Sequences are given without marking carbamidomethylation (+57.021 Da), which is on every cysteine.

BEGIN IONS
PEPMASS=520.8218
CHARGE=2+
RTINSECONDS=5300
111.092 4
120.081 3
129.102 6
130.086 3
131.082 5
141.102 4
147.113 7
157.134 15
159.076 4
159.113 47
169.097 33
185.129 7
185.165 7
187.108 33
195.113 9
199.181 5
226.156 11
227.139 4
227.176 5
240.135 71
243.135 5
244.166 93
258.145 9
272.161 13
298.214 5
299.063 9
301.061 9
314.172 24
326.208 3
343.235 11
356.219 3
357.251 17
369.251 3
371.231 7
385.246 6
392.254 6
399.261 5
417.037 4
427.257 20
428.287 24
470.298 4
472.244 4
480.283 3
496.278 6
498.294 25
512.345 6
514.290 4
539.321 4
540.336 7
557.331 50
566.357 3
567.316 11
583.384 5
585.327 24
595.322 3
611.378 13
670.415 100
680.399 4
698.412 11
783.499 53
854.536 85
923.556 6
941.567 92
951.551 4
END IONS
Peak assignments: 129.102 = y1-18; 130.086 = y1-17; 131.082 = internal SA-28; 147.113 = y1; 157.134 = internal AL-28; 159.076 = internal SA; 159.113 = a2; 169.097 = b2-18; 185.129 = internal AL; 187.108 = b2; 199.181 = internal LL-28; 226.156 = y2-18; 227.139 = y2-17; 227.176 = internal LL; 240.135 = b3-18; 243.135 = internal LE; 244.166 = y2; 258.145 = b3; 272.161 = internal SAL; 298.214 = internal ALL; 314.172 = internal LEA; 343.235 = a4; 356.219 = internal LLE; 357.251 = y3; 371.231 = b4; 385.246 = internal SALL; 392.254 = y7^2; 427.257 = internal ALLE; 428.287 = y4; 539.321 = y5-18; 557.331 = y5; 670.415 = y6; 783.499 = y7; 854.536 = y8; 923.556 = y9-18; 941.567 = y9
Leading candidate: VSALLEALPK (very strong)
Mods: none
Formula: C48H85N11O14
Error: +1.2 ppm
Intensity explained: 82%
Bond coverage: 9 of 9
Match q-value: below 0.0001
From protein: Integration host factor (mihF, P71658)
Residues: 57-66
Organism: Mycobacterium tuberculosis
Measured neutral mass: 1039.629 Da
Order not shown by the fragments: none

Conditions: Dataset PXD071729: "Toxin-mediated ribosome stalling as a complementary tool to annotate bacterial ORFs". The sample was prepared from Mycobacterium tuberculosis H37Rv. For digestion, trypsin was used. The instrument in this experiment was Orbitrap Eclipse.